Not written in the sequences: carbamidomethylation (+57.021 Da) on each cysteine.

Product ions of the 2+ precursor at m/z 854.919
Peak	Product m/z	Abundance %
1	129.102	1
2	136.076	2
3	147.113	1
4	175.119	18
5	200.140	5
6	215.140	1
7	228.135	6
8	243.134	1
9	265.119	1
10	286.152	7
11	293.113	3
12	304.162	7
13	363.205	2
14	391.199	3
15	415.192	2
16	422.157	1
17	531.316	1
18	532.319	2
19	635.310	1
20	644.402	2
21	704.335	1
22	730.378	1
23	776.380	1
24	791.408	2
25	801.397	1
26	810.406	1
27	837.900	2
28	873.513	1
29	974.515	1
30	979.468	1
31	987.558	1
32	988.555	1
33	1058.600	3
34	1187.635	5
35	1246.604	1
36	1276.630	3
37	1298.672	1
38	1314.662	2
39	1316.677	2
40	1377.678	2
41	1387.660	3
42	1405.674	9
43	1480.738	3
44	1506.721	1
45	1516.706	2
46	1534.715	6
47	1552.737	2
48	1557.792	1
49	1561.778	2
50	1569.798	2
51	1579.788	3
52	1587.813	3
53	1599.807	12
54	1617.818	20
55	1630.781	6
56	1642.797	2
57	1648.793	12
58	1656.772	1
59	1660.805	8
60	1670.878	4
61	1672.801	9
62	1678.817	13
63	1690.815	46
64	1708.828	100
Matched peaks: none
ID: no peptide assigned
Neutral mass: 1707.823 Da

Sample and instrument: The sample was prepared from Sordaria macrospora. Conditions of this sample: material: mycelium; medium: Sordaria Westergaard's medium with 50 nM biotin and 40 mg/L arginine; time: 4 days growth; treatment: biotin boost 10 µM, 30 min; extract: biotin affinity purification (Strep-Tactin). Digestion enzyme: trypsin. Analysis was carried out on Q Exactive HF. These are deconvoluted peaks, so an ion of higher charge, the precursor included, can appear at its 1+ m/z.